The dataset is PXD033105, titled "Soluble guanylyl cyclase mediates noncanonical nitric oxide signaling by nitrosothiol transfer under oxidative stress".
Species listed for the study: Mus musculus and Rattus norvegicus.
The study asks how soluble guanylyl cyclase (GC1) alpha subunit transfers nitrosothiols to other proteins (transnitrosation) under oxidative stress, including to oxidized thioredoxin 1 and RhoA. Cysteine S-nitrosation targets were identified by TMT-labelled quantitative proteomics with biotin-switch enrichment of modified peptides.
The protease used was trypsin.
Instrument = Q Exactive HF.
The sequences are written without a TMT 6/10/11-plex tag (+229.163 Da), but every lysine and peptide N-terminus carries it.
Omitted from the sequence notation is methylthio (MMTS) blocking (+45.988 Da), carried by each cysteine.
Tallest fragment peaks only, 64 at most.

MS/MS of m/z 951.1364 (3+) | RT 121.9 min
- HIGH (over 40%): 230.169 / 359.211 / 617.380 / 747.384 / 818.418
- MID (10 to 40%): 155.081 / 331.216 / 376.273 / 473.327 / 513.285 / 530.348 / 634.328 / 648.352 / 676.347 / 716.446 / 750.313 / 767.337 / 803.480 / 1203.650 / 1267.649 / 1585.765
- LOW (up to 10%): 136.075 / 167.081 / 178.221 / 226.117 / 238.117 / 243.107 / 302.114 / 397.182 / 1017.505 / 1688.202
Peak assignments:
376.273 y1
473.327 y2
530.348 y3
617.380 y4
716.446 y5
803.480 y6
1267.649 y10
634.328 y10^2+
359.211 b1
513.285 b3
676.347 b4
747.384 b5
818.418 b6
1203.650 y10-CH4SO
331.216 a1
648.352 a4
155.081 int(PG)
226.117 int(QP)
243.107 int(NQ)
302.114 int(PGM(+15.99))
397.182 int(NQPG)
136.075 immonium Y
230.169 cleaved tag
Top hit: EPGYAAPGAGNQNQPGM(+15.99)YSVSGPK (0.99)
Modifications: oxidation on M17 | Chemical formula: C118[13C]8H193N31[15N]2O40S | Intensity explained: 91% | Bond coverage: 12 of 23 | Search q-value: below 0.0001 | Source protein: Lipoma-preferred partner homolog (Lpp, Q5XI07) | Residues: 326-349 | Neutral mass: 2850.387 Da | Order not fixed by the main ion series: P2-G3, P7-Q14, P15-Y18